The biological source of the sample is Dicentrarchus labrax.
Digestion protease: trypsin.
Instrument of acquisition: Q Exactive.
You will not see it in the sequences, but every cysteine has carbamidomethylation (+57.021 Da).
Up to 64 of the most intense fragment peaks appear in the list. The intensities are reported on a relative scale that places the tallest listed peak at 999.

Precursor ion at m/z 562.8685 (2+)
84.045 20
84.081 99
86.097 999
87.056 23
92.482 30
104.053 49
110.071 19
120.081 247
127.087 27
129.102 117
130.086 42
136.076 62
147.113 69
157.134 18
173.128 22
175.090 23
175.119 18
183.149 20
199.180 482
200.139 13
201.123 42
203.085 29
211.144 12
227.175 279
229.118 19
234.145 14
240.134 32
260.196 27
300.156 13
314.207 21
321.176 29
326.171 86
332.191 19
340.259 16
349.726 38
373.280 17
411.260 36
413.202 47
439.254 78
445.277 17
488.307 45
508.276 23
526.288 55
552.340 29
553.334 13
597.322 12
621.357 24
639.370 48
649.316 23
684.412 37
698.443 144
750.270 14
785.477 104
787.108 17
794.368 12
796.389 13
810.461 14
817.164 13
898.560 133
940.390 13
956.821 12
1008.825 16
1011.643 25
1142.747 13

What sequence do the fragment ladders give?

The precursor's neutral mass is 1123.722 Da, given m/z 562.8685 and charge 2+.

y series from the C-terminal end, starting value H2O + H+ (19.018):
y1 147.113: +128.095 = K
y2 260.196: +113.083 = L/I
y3 373.280: +113.084 = L/I
y4 488.307: +115.027 = D
y6 698.443: +210.136 = maybe L/I + P; order not shown
y7 785.477: +87.034 = S
y8 898.560: +113.083 = L/I
y9 1011.643: +113.083 = L/I
Final y -> MH+: 113.09 = L/I

b ions: N-terminus first, starting mass one proton (1.007):
b2 227.175: +226.168 = perhaps L/I + L/I
b3 340.259: +113.084 = L/I

From these steps alone: LLLS[210.136 Da]DLLK. Any L could be I.

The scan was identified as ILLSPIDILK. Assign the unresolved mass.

Gap 210.136 -> PI (210.137)
The whole peptide comes to 1123.722 Da, against 1123.722 measured.

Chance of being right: 99%
Annotated peaks: 147.11 [y1], 260.20 [y2], 373.28 [y3], 488.31 [y4], 698.44 [y6], 349.73 [y6^2], 785.48 [y7], 898.56 [y8], 1011.64 [y9], 227.18 [b2], 340.26 [b3], 129.10 [y1-H2O], 130.09 [y1-NH3], 199.18 [a2], 173.13 [int. LS-CO], 183.15 [int. PI-CO], 201.12 [int. LS], 211.14 [int. PI], 229.12 [int. ID], 314.21 [int. LLS], 326.17 [int. PID], 411.26 [int. LLSP], 413.20 [int. SPID], 439.25 [int. PIDI], 552.34 [int. PIDIL], 84.08 [imm. K-NH3], 86.10 [imm. L/I]